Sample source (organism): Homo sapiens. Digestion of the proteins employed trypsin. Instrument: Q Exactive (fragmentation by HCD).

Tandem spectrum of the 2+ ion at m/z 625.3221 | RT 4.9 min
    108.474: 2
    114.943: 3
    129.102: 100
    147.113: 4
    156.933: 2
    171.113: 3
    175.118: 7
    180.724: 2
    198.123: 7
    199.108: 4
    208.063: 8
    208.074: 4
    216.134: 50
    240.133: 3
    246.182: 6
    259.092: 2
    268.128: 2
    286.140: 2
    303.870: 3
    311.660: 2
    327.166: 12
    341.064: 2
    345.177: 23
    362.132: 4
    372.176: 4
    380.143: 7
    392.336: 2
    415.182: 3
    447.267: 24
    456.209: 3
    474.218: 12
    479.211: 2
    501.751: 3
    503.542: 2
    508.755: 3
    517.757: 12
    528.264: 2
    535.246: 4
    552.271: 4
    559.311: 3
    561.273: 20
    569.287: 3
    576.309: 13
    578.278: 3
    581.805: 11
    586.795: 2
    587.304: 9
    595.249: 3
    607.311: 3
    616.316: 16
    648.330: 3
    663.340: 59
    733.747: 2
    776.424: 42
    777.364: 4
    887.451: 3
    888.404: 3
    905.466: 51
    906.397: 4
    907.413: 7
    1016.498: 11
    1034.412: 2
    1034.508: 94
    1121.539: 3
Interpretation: SKEELSEGSRK
Conf.: high
Theoretical neutral mass: 1248.6310 Da
Precursor mass error: -1.1 ppm
Share of listed intensity explained: 80%
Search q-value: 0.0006
Source protein: Trimeric intracellular cation channel type A (TMEM38A, Q9H6F2)
Position in protein: 282-292
Organism: Homo sapiens
Measured neutral mass: 1248.630 Da
Stretches of unproven order: G8-R10
Fragment annotation: 129.102 -> y1-18, 1034.508 -> y9, 663.340 -> y6, 905.466 -> y8, 216.134 -> b2, 776.424 -> y7, 447.267 -> y4, 345.177 -> b3, 616.316 -> parent-18(2+), 576.309 -> y5, 327.166 -> b3-18, 474.218 -> b4, 517.757 -> y9(2+), 581.805 -> y10(2+), 1016.498 -> y9-18, 587.304 -> b5, 198.123 -> b2-18, 147.113 -> y1, 552.271 -> b10(2+), 372.176 -> int EEL, 199.108 -> b2-17, 559.311 -> a5, 508.755 -> y9-18(2+), 456.209 -> b4-18, 887.451 -> y8-18, 569.287 -> b5-18, 259.092 -> int EE